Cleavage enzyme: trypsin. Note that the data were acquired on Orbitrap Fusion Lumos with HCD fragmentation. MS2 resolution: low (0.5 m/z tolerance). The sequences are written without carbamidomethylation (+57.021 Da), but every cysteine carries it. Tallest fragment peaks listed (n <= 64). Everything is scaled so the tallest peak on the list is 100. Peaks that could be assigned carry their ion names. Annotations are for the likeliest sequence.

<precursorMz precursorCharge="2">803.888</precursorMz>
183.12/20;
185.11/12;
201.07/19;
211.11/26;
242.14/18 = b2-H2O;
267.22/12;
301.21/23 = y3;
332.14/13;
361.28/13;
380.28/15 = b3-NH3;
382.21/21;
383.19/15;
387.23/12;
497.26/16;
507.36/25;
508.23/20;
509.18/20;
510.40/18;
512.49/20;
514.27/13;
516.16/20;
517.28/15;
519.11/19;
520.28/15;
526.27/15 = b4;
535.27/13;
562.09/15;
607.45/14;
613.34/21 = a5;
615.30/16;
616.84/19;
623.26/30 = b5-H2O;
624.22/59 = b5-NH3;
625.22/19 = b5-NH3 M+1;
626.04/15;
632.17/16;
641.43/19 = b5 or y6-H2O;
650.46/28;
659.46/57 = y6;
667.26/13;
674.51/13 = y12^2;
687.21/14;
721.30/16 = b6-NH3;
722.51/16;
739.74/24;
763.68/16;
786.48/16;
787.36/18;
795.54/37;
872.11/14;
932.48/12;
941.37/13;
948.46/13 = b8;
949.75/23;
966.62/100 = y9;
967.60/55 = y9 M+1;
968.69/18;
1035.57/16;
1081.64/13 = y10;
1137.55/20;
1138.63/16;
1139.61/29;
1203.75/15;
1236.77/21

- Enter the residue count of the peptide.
  The peptide has 14 residues.

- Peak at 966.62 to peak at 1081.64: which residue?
  Observed 115.02, residue mass 115.03, matched to aspartate (D).

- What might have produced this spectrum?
  QMHEDPPIPNFGPK (confident, 99%)

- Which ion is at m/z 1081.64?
  What appears at m/z 1081.64 is y10, namely the last 10 residues (DPPIPNFGPK), charge 1+.

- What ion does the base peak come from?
  The peak at m/z 966.62 belongs to y9, i.e. the last 9 residues (PPIPNFGPK), charge 1+.

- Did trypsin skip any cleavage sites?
  No, none.